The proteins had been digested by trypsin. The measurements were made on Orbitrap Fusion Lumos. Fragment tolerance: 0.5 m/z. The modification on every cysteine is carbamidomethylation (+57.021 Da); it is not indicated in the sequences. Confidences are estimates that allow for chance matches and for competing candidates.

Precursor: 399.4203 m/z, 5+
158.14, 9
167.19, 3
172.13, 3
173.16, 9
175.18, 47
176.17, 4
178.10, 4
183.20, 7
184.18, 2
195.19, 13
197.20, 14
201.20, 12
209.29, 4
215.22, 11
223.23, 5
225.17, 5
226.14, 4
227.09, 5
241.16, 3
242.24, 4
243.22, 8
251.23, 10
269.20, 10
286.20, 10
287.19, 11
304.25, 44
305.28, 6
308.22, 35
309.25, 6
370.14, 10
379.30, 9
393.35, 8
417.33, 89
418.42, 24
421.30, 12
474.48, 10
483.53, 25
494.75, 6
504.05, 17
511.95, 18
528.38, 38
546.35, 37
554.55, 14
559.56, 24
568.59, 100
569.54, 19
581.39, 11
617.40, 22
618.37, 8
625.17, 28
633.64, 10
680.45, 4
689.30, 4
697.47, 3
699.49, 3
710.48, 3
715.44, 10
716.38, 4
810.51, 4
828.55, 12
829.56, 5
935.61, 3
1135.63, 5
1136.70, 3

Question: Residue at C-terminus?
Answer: R (arginine).

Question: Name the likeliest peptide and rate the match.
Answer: LGHLKKEEAEIQAELER, very strong, 99%

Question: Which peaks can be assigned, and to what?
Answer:
| m/z | ion |
|---|---|
| 568.59 | b10++ |
| 417.33 | y3 |
| 175.18 | y1 |
| 304.25 | y2 |
| 528.38 | y4-H2O |
| 546.35 | y4 |
| 308.22 | b3 |
| 625.17 | b11++ |
| 483.53 | b13+++ |
| 559.56 | b10-H2O++ |
| 418.42 | y3 M+1 |
| 617.40 | y5 |
| 504.05 | b9++ |
| 421.30 | b4 |
| 287.19 | y2-NH3 |
| 286.20 | y2-H2O |
| 715.44 | b13-H2O++ |
| 158.14 | y1-NH3 |
| 379.30 | b10+++ |
| 618.37 | y5 M+1 |
| 393.35 | a4 |
| 1135.63 | b10 |
| 209.29 | y3++ |
| 935.61 | b8 |
| 1136.70 | b10 M+1 |

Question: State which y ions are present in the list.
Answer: y1, y2, y3, y4 and y5.

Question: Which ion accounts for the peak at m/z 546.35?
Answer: Ion y4 is the peak at m/z 546.35: the last 4 residues (ELER), charge 1+.